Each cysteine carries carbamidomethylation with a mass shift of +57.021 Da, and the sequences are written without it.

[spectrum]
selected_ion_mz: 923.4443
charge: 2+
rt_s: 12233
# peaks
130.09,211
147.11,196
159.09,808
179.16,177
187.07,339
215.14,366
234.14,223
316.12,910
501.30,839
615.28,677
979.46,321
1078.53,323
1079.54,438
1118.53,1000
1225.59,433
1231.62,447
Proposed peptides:
* DAEWLLGEWNMPSAVK (90%)
PTMs: none
Error: -1.4 ppm
Cleavages seen: 6 of 15
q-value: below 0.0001
From protein: L-lactate dehydrogenase (THAPSDRAFT_3353, B8BXJ5)
Order not fixed by the main ion series: D1-A2, W4-L5, G7-M11, P12-V15
Ions assigned:
mz,ion
1118.53,y10
316.12,b3
501.30,y5
159.09,imm. W
615.28,b5
1231.62,y11
187.07,b2
130.09,y1-NH3
147.11,y1

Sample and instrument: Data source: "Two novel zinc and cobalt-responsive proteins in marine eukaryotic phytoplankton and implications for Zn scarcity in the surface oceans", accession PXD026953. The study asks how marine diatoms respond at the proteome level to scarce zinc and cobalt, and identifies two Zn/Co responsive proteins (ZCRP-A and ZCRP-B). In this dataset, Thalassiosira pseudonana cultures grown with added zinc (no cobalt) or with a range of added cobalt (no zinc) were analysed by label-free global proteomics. Recorded for this sample: organism: Thalassiosira pseudonana; strain: CCMP1335; material: whole cells; treatment: zinc added (no cobalt); time: log phase; medium: EDTA-buffered trace metal seawater medium. The enzyme used for digestion was trypsin. Mass spectrometer used: Q Exactive.